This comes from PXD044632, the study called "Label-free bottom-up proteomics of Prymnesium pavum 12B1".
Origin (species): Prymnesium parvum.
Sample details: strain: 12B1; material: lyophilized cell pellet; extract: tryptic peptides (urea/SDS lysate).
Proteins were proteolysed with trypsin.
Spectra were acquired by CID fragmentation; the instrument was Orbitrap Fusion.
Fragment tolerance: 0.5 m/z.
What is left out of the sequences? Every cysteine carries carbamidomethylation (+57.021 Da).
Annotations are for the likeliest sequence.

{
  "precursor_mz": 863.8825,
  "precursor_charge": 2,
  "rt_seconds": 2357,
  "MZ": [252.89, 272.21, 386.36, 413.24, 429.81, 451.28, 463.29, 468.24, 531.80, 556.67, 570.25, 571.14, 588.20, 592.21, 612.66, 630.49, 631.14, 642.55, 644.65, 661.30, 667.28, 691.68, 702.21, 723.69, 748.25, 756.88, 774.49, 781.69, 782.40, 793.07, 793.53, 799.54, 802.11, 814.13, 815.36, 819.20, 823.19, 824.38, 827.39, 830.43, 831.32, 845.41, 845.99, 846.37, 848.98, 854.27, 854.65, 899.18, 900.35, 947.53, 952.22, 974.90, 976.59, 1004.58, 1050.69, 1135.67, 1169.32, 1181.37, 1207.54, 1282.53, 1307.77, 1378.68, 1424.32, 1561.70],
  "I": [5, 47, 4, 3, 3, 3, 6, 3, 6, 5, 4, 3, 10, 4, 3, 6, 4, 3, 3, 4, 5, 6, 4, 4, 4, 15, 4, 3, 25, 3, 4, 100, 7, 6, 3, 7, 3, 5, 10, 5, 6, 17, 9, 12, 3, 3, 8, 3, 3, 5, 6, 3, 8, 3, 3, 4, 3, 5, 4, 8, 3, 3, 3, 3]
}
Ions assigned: 463.29 is y3 +CQR; 592.21 is y4 +E; 947.53 is y7 +QKV; 531.80 is y8^2+ +D; 756.88 is y12^2+; 1135.67 is b10
ID: VDSFTDDQKVECQR, 0.90
Mods: only the fixed ones | Matched intensity: 8% | Bonds covered: 5 of 13 | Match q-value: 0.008 | Taxon: Prymnesium parvum